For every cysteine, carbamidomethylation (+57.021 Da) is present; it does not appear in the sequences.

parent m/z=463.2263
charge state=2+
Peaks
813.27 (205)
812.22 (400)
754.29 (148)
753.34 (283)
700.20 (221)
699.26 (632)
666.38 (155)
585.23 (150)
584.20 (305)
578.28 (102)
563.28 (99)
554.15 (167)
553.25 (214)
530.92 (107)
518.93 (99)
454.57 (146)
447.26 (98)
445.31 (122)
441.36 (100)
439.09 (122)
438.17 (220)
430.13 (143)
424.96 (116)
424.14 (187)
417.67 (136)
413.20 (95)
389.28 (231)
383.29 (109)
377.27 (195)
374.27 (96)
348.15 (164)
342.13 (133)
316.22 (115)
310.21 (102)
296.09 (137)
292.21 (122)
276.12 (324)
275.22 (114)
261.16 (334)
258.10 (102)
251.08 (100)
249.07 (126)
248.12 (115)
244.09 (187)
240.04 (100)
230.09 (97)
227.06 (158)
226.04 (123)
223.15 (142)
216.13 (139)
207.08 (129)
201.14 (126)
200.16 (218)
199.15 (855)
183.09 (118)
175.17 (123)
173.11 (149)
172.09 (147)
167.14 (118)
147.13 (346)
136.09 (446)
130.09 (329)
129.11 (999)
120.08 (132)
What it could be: {"IIDCYNK": "99%"}
Explained intensity: 44%
Bond coverage: 6 of 6
Measured neutral mass: 924.438 Da
Residues the ladder does not order: none
Peak assignments: y1-H2O 129.11, imm Y 136.09, y1 147.13, a2 199.15, b2 227.06, y2-NH3 244.09, y2 261.16, b3 342.13, y3 424.14, y4 584.20, y4 isotope 585.23, y5 699.26, y5 isotope 700.20, y6 812.22, y6 isotope 813.27

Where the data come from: Material from Plasmodium berghei anka was analysed. Sample details: strain: ANKA. MS2 resolution: low (0.5 m/z tolerance).